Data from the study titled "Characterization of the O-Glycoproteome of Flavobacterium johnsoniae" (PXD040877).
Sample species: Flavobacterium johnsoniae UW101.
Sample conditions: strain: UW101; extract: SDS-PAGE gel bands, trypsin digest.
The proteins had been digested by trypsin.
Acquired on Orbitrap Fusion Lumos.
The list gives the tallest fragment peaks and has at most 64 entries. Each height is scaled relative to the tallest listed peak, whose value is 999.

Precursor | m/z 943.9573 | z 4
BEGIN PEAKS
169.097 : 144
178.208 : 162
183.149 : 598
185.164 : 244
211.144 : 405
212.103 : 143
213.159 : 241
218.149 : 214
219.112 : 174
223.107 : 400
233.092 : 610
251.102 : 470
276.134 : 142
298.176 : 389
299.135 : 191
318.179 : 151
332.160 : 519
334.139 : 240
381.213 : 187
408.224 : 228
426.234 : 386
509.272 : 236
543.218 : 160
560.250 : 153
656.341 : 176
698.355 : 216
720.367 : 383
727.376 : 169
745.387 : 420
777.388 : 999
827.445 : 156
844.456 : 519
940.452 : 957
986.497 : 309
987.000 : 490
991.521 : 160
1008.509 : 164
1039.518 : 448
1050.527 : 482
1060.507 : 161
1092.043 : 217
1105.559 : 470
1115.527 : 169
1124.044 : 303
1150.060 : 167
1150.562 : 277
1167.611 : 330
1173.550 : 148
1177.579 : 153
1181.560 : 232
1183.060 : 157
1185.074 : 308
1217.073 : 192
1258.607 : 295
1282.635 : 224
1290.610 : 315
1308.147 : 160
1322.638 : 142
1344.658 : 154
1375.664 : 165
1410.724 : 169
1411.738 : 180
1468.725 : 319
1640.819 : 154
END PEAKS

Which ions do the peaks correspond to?
183.149: internal PL-28
211.144: internal PL
212.103: internal GPG
218.149: y_2
219.112: internal FA
223.107: a_2
233.092: b_2-18
251.102: b_2
276.134: internal FQ
298.176: internal PLS
318.179: internal FAV
332.160: b_3-18
334.139: internal FAD
381.213: y_3
426.234: internal PLSQ
720.367: y_7
777.388: y_8
940.452: y_9
986.497: y_18^2
987.000: y_18^2 M+1
1039.518: y_10
1050.527: y_20^2
1092.043: y_21-64^2
1115.527: y_21-17^2
1124.044: y_21^2
1167.611: y_11
1181.560: y_22^2
1185.074: y_23-64^2
1217.073: y_23^2
1258.607: y_24-64^2
1282.635: y_12
1290.610: y_24^2
1375.664: y_26^2
1410.724: y_13
1411.738: y_13 M+1

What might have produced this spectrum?
1) YSVPLSQTFAVFADM(+15.99)GAGFQTQKDKVYGPGNAYAK, probability 99%

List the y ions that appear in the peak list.
y2, y3, y7, y8, y9, y10, y11, y12, y13, y18, y20, y21, y22, y23, y24 and y26.

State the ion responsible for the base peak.
m/z: 777.388 | Ion: y_8 | Description: the last 8 residues (GPGNAYAK), charge 1+

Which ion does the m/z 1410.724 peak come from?
m/z 1410.724 is due to y_13, that is, the last 13 residues (KDKVYGPGNAYAK), charge 1+.

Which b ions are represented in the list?
b2.